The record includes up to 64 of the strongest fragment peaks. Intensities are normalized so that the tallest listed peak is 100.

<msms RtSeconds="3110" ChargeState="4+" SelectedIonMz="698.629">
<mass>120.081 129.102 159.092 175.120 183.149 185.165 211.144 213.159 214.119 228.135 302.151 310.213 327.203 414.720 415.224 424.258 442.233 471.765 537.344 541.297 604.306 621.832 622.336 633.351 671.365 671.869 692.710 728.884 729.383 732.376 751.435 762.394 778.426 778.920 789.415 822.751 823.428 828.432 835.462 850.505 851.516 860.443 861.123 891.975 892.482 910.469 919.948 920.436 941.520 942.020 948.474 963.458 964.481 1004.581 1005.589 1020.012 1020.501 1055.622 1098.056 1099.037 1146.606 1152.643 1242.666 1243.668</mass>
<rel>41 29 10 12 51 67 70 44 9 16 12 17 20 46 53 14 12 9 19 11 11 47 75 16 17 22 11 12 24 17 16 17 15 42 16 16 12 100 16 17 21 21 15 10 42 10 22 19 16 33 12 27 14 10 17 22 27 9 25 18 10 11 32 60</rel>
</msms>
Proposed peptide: IVITGIGVISPLGNDLASTWEAMKAGR plus a sodium ion in place of a proton (+21.982 Da), site not determined
Estimated confidence: 0.40
Marked peaks: 175.120 is y1, 633.351 is y6, 762.394 is y7, 948.474 is y8, 604.306 is y11++, 919.948 is y17++, 963.458 is y18++, 1020.012 is y19++, 1098.056 is y21++, 732.376 is y21+++, 822.751 is y24+++, 860.443 is y25+++, 213.159 is b2, 185.165 is a2, 228.135 is internal GIG, 327.203 is internal GIGV, 159.092 is immonium W

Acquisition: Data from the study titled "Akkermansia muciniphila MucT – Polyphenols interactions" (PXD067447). The sample is from Akkermansia muciniphila ATCC BAA-835. Experimental condition: strain: MucT (ATCC BAA-835); material: cells; medium: basal medium; treatment: vehicle control; time: 21 h. The digestion used trypsin. Fragmentation by HCD; spectra measured on Orbitrap Exploris 480.